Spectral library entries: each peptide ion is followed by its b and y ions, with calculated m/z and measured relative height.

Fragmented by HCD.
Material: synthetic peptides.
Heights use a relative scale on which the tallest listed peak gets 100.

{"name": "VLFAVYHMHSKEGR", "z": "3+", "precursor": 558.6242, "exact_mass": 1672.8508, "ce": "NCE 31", "peaks": [[175.119,5,"y1"],[181.095,1,"y3++"],[213.160,24,"b2"],[232.140,7,"y2"],[357.188,2,"y6++"],[360.228,4,"b3"],[361.183,2,"y3"],[422.708,3,"y7++"],[431.265,2,"b4"],[481.252,1,"b8++"],[489.278,2,"y4"],[491.238,16,"y8++"],[549.781,2,"b9++"],[572.769,27,"y9++"],[576.310,8,"y5"],[593.297,1,"b10++"],[622.304,25,"y10++"],[657.822,42,"y11++"],[713.369,16,"y6"],[731.356,100,"y12++"],[787.898,13,"y13++"],[830.456,1,"b7"],[844.409,13,"y7"],[981.468,8,"y8"],[1144.532,3,"y9"],[1243.600,1,"y10"]]}

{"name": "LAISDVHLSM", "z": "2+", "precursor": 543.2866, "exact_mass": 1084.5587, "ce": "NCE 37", "peaks": [[150.058,11,"y1"],[185.128,100,"b2"],[237.090,12,"y2"],[298.213,4,"b3"],[350.174,3,"y3"],[385.245,2,"b4"],[451.226,2,"y8++"],[487.233,63,"y4"],[500.271,1,"b5"],[586.302,24,"y5"],[599.340,1,"b6"],[701.329,11,"y6"],[736.399,21,"b7"],[788.361,51,"y7"],[901.445,22,"y8"],[972.482,14,"y9"]]}

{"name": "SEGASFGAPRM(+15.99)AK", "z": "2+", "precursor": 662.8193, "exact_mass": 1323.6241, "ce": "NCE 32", "peaks": [[147.113,8,"y1"],[217.082,50,"b2"],[218.150,4,"y2"],[274.103,94,"b3"],[345.140,25,"b4"],[365.185,3,"y3"],[373.703,4,"y7++"],[432.173,11,"b5"],[447.237,14,"y8++"],[490.753,38,"y9++"],[521.286,1,"y4"],[526.271,16,"y10++"],[554.782,75,"y11++"],[579.241,3,"b6"],[618.339,59,"y5"],[619.303,16,"y12++"],[689.376,17,"y6"],[707.299,3,"b8"],[746.398,100,"y7"],[893.466,51,"y8"],[960.453,1,"b10"],[980.498,71,"y9"],[1051.535,7,"y10"],[1107.489,1,"b11"],[1108.557,33,"y11"],[1178.526,5,"b12"]]}

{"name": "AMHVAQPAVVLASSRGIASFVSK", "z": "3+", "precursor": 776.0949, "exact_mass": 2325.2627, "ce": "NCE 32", "peaks": [[147.113,18,"y1"],[234.145,34,"y2"],[333.213,9,"y3"],[340.144,100,"b3"],[368.184,6,"b7++"],[439.212,34,"b4"],[510.249,17,"b5"],[638.308,27,"b6"],[788.425,7,"b16++"],[844.988,71,"y17++"],[905.466,7,"b9"],[909.018,15,"y18++"],[924.001,6,"b19++"],[944.536,64,"y19++"],[994.070,37,"y20++"],[1062.600,13,"y21++"],[1209.659,16,"y12"],[1322.743,11,"y13"],[1421.811,8,"y14"],[1688.927,6,"b17"],[1688.969,6,"y17"]]}

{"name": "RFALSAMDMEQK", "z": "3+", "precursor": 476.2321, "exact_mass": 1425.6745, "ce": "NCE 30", "peaks": [[147.113,11,"y1"],[268.131,2,"y4++"],[275.171,19,"y2"],[288.169,3,"b5++"],[304.177,4,"b2"],[375.214,41,"b3"],[391.165,6,"y6++"],[404.214,12,"y3"],[488.298,45,"b4"],[535.254,35,"y4"],[575.330,48,"b5"],[646.367,100,"b6"],[650.281,96,"y5"],[777.408,7,"b7"],[781.322,48,"y6"],[852.359,14,"y7"],[892.435,10,"b8"],[939.391,9,"y8"],[1023.475,1,"b9"]]}

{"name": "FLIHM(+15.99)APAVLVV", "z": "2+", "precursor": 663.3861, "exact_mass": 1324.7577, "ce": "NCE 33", "peaks": [[118.086,3,"y1"],[217.155,36,"y2"],[261.160,3,"b2"],[330.239,2,"y3"],[365.191,2,"b6++"],[374.244,1,"b3"],[413.718,10,"b7++"],[449.236,30,"b8++"],[476.768,1,"y9++"],[498.770,24,"b9++"],[511.303,7,"b4"],[555.312,4,"b10++"],[597.397,1,"y6"],[658.338,13,"b5"],[729.375,36,"b6"],[826.428,1,"b7"],[897.465,51,"b8"],[996.534,100,"b9"],[1109.618,45,"b10"],[1208.686,1,"b11"]]}

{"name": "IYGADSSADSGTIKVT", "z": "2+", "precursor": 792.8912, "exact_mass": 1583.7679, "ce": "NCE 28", "peaks": [[120.066,2,"y1"],[219.134,9,"y2"],[277.155,53,"b2"],[334.176,48,"b3"],[347.229,34,"y3"],[405.213,8,"b4"],[460.313,8,"y4"],[520.240,11,"b5"],[561.361,3,"y5"],[607.272,2,"b6"],[618.382,8,"y6"],[626.307,1,"y13++"],[654.818,1,"y14++"],[694.304,2,"b7"],[705.414,23,"y7"],[733.362,4,"b15++"],[736.349,13,"y15++"],[765.341,1,"b8"],[820.441,16,"y8"],[880.368,4,"b9"],[891.478,15,"y9"],[967.400,2,"b10"],[978.510,19,"y10"],[1065.542,34,"y11"],[1125.469,7,"b12"],[1180.569,37,"y12"],[1238.554,5,"b13"],[1251.606,13,"y13"],[1308.628,100,"y14"],[1471.691,14,"y15"]]}